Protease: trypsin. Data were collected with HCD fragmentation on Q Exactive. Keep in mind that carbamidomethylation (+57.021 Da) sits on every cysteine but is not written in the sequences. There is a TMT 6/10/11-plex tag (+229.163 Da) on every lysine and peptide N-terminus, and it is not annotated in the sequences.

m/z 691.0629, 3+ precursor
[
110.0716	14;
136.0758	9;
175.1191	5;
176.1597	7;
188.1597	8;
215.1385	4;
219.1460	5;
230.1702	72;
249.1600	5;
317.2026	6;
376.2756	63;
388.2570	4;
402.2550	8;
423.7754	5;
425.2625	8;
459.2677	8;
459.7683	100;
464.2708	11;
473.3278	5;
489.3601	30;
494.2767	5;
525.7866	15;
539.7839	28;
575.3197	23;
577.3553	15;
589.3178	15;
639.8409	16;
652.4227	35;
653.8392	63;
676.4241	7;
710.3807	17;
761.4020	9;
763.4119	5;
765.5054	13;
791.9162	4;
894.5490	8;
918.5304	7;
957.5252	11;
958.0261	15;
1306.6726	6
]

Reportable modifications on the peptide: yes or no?
Negative.

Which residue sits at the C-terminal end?
The residue is lysine (K).

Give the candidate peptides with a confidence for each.
SKEDCVEIYIK (99%)

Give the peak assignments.
m/z 136.08: imm Y
m/z 230.17: cleaved tag
m/z 317.20: b1
m/z 376.28: y1
m/z 402.26: b3 2+
m/z 459.77: b4 2+
m/z 489.36: y2
m/z 539.78: b5 2+
m/z 589.32: b6 2+
m/z 652.42: y3
m/z 653.84: b7 2+
m/z 710.38: b8 2+
m/z 765.51: y4
m/z 791.92: b9 2+
m/z 894.55: y5
m/z 918.53: b4
m/z 1306.67: b7

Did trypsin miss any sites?
1 left uncut: after K2.

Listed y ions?
y1, y2, y3, y4 and y5.

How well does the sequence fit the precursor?
By calculation the m/z is 691.0619, which means an error of +1.4 ppm.

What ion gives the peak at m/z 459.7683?
That peak, m/z 459.7683, is b4 2+: the first 4 residues (SKED), charge 2+.